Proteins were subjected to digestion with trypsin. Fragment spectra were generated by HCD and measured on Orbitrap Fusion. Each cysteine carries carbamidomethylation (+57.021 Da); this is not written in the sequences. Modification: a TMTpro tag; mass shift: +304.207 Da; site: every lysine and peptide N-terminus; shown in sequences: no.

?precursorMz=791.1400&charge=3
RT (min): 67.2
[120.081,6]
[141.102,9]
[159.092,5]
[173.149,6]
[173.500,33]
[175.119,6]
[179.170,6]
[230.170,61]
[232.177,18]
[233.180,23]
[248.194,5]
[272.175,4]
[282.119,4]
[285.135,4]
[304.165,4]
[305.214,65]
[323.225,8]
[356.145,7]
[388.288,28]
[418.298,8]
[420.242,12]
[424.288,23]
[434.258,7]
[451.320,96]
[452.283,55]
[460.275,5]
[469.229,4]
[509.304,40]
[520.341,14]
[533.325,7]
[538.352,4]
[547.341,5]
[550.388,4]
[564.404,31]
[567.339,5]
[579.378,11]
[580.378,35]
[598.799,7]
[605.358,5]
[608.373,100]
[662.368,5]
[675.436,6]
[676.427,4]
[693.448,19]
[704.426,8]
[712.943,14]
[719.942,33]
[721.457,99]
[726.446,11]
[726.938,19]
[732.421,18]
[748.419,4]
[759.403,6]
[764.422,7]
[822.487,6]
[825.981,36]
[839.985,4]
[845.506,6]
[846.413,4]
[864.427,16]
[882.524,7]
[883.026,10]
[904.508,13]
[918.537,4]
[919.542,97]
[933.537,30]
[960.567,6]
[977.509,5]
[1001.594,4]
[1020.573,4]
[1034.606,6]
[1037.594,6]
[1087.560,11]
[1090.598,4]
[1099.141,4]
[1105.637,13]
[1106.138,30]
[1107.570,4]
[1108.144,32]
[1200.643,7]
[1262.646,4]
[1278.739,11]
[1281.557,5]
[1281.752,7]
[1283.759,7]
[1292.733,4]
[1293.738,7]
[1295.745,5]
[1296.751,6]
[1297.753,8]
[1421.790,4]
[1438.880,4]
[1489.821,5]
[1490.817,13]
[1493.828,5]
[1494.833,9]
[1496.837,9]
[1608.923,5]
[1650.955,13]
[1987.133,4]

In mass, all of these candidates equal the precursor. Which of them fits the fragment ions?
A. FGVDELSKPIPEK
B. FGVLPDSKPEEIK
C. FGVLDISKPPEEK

FGVLPDSKPEEIK (B). Counting the matched b and y ions gives 6 for A, 22 for B and 9 for C.

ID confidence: 99%
Peak identities: 120.081 -> imm(F), 305.214 -> whole tag, 356.145 -> int(PEE), 424.288 -> a1, 451.320 -> y1, 452.283 -> b1, 460.275 -> y5^2, 469.229 -> int(PEEI), 509.304 -> b2, 520.341 -> int(SK), 564.404 -> y2, 580.378 -> a3, 608.373 -> b3, 675.436 -> y3-18, 676.427 -> y6^2, 693.448 -> y3, 719.942 -> y7^2, 721.457 -> b4, 726.938 -> b8^2, 732.421 -> int(PDSK), 822.487 -> y4, 825.981 -> y9^2, 839.985 -> b10^2, 882.524 -> y10^2, 883.026 -> y10^2 M+1, 904.508 -> b11^2, 919.542 -> y5, 933.537 -> b6, 960.567 -> y12^2, 1020.573 -> b7, 1438.880 -> y7, 1650.955 -> y9
Probably co-isolated: DLESDIIGDTSGHFQK (3+, m/z 790.75): 533.325 -> b2, 579.378 -> y2, 662.368 -> b3, 726.446 -> y3, 864.427 -> b5, 977.509 -> b6, 1090.598 -> b7, 1262.646 -> b9